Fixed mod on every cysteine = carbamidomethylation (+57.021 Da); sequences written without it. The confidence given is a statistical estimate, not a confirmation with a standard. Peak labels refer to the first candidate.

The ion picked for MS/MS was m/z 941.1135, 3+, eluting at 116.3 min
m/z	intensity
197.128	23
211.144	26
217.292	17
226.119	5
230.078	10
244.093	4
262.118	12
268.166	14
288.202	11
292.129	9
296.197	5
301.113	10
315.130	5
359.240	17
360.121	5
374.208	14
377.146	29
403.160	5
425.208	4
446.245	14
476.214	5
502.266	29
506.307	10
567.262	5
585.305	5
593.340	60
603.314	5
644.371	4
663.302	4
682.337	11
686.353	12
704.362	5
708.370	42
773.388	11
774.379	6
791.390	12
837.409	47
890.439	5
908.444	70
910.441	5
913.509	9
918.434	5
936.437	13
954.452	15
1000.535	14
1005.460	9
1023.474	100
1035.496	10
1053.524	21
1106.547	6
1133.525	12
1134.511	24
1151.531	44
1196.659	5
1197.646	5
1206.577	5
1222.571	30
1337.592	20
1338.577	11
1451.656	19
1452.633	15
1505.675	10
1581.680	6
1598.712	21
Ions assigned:
int VP	197.13
int PI	211.14
int ND	230.08
int QD	244.09
int FN	262.12
b3	268.17
y2	288.20
int YQ	292.13
int NDA	301.11
int DAQ	315.13
y3	359.24
int PIY	374.21
int FND	377.15
int VFND	476.21
int PIYQ	502.27
y4	506.31
y10-H2O++	567.26
y5	593.34
int PIYQT	603.31
int PIYQTT	704.36
y6	708.37
y7	837.41
y8-H2O	890.44
y8	908.44
y9-H2O	1005.46
y9	1023.47
b10-H2O	1106.55
y10-H2O	1133.53
y10-NH3	1134.51
y10	1151.53
y11	1222.57
y12	1337.59
y14-NH3	1581.68
y14	1598.71
Candidate sequences:
#1 AVPIYQTTSYVFNDAQDAEDSFALR - almost certain
Elemental formula: C126H185N31O43; Mass error: -2.0 ppm; Matched intensity: 72%; Bond coverage: 13 of 24; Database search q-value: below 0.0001; Protein: O-acetylhomoserine aminocarboxypropyltransferase/cysteine synthase (IGS65_002430, A0AAX1K3H3); Location: 26-50; Neutral mass: 2820.319 Da

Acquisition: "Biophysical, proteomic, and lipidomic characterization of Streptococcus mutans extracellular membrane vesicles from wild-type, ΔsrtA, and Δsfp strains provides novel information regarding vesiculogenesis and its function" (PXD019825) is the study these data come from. The biological material was derived from Streptococcus mutans serotype C. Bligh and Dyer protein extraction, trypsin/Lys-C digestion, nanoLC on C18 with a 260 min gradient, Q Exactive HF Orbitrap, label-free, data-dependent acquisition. Experimental condition: material: cytoplasmic membrane; medium: Terleckyj defined medium; genotype: srtA deletion. The peptides come from proteins digested with trypsin. The instrument was Q Exactive HF.